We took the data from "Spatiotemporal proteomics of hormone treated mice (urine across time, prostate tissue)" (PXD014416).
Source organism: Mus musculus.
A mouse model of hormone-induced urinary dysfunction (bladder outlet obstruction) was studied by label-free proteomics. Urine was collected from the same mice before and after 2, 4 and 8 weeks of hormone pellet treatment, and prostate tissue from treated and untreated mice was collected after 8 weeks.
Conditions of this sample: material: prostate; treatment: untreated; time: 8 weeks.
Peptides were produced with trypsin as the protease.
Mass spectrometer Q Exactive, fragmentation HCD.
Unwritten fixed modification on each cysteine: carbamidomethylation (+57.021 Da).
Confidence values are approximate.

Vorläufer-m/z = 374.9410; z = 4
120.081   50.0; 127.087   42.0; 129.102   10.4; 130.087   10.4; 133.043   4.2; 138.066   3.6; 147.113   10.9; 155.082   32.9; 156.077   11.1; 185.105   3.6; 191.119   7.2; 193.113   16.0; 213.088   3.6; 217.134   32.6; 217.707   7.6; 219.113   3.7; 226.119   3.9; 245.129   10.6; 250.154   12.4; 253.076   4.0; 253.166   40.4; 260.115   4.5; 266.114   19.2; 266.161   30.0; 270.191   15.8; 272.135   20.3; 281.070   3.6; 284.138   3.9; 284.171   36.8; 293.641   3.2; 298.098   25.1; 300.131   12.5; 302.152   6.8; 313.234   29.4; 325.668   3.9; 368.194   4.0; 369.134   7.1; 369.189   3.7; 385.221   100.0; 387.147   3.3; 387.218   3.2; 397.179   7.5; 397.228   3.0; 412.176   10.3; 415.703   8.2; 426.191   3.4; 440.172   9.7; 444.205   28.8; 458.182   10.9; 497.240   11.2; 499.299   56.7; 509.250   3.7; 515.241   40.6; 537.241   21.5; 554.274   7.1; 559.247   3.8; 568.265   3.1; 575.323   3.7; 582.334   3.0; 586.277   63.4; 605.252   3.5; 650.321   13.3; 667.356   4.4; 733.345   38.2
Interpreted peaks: 147.113 = y1 +K, 284.171 = y2 +H, 444.205 = y3 +C, 515.241 = y4 +A, 586.277 = y5 +A, 293.641 = y5(2+), 733.345 = y6 +F, 415.703 = y7(2+) +P, 270.191 = b2 +IR, 385.221 = b3 +D, 193.113 = b3(2+), 667.356 = b6 +PQG, 129.102 = y1-H2O, 130.087 = y1-NH3, 266.161 = y2-H2O, 426.191 = y3-H2O, 253.166 = b2-NH3, 127.087 = b2-NH3(2+), 368.194 = b3-NH3, 650.321 = b6-NH3, 325.668 = b6-NH3(2+), 155.082 = GP internal, 191.119 = FA-CO internal, 213.088 = DP internal, 217.134 = PF-CO internal, 219.113 = FA internal, 226.119 = PQ internal, 245.129 = PF internal, 272.135 = RD internal, 298.098 = CH internal, 302.152 = GPF internal, 369.134 = ACH internal, 369.189 = RDP internal, 440.172 = AACH internal, 120.081 = imm F, 133.043 = imm C(cam)
Ranking:
1. IRDPQGPFAACHK	very strong, 99%
Elemental formula: C65H101N21O18S | Monoisotopic mass: 1495.7354 Da | Error: -0.3 ppm | Explained intensity: 73% | Protein: Mucin-2 (Fcgbpl1, E9PVG8) | Position in protein: 2229-2241 | Precursor neutral mass: 1495.735 Da | Residues the ladder does not order: I1-R2, P4-G6